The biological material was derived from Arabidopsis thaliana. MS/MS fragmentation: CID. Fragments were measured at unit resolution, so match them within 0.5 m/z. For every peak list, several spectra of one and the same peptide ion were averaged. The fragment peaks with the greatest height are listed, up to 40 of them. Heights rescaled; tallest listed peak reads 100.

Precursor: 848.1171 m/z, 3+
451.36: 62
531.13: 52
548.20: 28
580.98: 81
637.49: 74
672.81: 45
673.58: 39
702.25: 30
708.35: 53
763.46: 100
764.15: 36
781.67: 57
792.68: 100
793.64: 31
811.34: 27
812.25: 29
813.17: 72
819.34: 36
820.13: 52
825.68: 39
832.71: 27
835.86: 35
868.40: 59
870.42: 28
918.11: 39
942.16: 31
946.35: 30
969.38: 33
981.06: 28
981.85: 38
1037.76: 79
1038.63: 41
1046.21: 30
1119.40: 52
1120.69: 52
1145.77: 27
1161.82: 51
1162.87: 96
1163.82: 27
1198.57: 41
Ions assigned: 580.98 is b(8)++, 637.49 is b(9)++, 451.36 is y(1), 868.40 is y(5), 781.67 is b(12)++, 708.35 is y(4), 672.81 is b(10)++, 1198.57 is y(8), 918.11 is b(14)++, 946.35 is b(6) or b(15)++, 981.06 is b(16)-H2O++
Possible identities:
1. [+304.2054]-YIGGHNDVLAGC[+57.0215]IC[+57.0215]GSLK[+304.2054]: 99%
Mods: an iTRAQ 8-plex tag on the N-terminus, carbamidomethylation on C12, carbamidomethylation on C14 and an iTRAQ 8-plex tag on K18; Molecular formula: C96[13C]14H180N30[15N]2O32S2; Monoisotopic mass: 2541.3293 Da; Share of listed intensity explained: 30%; Cleavages seen: 7 of 17; Protein's organism: Arabidopsis thaliana